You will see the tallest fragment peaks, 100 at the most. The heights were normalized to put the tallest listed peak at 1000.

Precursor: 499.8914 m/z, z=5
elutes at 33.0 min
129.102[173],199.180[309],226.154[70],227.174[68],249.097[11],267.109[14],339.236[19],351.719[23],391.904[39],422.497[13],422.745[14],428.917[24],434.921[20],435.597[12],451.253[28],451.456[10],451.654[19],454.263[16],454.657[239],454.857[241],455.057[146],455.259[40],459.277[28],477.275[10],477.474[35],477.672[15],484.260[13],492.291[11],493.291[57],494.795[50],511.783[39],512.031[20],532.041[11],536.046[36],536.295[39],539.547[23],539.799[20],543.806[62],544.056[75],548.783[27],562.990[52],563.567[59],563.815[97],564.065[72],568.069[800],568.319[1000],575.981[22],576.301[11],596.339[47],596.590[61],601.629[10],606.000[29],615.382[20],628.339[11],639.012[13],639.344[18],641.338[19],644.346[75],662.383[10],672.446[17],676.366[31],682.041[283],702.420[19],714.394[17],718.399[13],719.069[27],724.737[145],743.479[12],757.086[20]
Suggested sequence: LLPKLDELRDEGKASSAKQRLK
Chance of being right: 99%
PTMs: none
Share of listed intensity explained: 40%
Bonds covered: 13 of 21
Protein: Albumin (ALB, P02768)
Species: Homo sapiens
Residues whose order the peaks leave open: L8-D10, G12-K13, K18-K22
Peaks accounted for: 129.102 [y1-H2O]; 199.180 [a2]; 227.174 [b2]; 339.236 [internal LPK]; 391.904 [y11+++]; 434.921 [y12+++]; 454.263 [internal PKLD]; 454.657 [y20^5]; 454.857 [y20^5 M+1]; 455.057 [y20^5 M+2]; 455.259 [y20^5 M+3]; 459.277 [y8++]; 477.275 [y21^5]; 494.795 [y9++]; 562.990 [y15+++]; 606.000 [y16+++]; 644.346 [y17+++]; 672.446 [y5]; 682.041 [y18+++]; 724.737 [y19+++]; 743.479 [y6]; 757.086 [y20+++]

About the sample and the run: Source species: Homo sapiens. Frag. method: HCD.